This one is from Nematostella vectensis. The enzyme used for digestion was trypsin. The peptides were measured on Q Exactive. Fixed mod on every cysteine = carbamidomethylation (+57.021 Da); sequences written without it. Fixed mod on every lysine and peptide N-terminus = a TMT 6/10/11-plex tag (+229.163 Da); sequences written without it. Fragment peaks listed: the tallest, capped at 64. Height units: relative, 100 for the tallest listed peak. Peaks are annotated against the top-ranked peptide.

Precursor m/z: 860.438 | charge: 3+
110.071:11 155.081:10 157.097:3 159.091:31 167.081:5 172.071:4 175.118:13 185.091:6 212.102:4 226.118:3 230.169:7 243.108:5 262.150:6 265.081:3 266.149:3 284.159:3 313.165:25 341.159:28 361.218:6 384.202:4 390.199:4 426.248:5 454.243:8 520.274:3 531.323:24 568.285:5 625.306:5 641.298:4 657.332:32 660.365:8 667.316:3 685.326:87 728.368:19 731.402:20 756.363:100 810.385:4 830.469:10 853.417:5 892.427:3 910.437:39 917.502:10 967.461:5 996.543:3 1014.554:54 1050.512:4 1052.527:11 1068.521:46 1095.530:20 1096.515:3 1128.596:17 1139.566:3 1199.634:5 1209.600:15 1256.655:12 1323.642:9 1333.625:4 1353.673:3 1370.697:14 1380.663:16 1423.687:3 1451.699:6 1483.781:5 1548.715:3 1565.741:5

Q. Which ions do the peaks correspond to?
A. 175.118 y1 +R, 262.150 y2 +S, 361.218 y3 +V, 531.323 y5 +GI, 660.365 y6 +E, 731.402 y7 +A, 830.469 y8 +V, 917.502 y9 +S, 1014.554 y10 +P, 1128.596 y11 +N, 1199.634 y12 +A, 1256.655 y13 +G, 1370.697 y14 +N, 1483.781 y15 +L, 390.199 b1 +C, 685.326 b4 +GTH, 756.363 b5 +A, 853.417 b6 +P, 910.437 b7 +G, 1096.515 b8 +W, 1209.600 b9 +L, 1323.642 b10 +N, 1380.663 b11 +G, 1451.699 b12 +A, 1565.741 b13 +N, 996.543 y10-H2O, 1353.673 y14-NH3, 667.316 b4-H2O, 892.427 b7-H2O, 1548.715 b13-NH3, 520.274 a3, 657.332 a4, 728.368 a5, 1068.521 a8, 155.081 internal PG, 157.097 internal PS-CO, 167.081 internal PS-H2O, 172.071 internal NG, 185.091 internal PS, 212.102 internal NP, 226.118 internal APG, 243.108 internal NGA, 266.149 internal PSV-H2O, 284.159 internal PSV, 341.159 internal PGW, 454.243 internal PGWL, 568.285 internal PGWLN, 625.306 internal PGWLNG, 110.071 imm. H, 159.091 imm. W, 230.169 intact tag

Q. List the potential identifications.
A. CGTHAPGWLNGANPSVAEGIVSR
Est. probability: 99%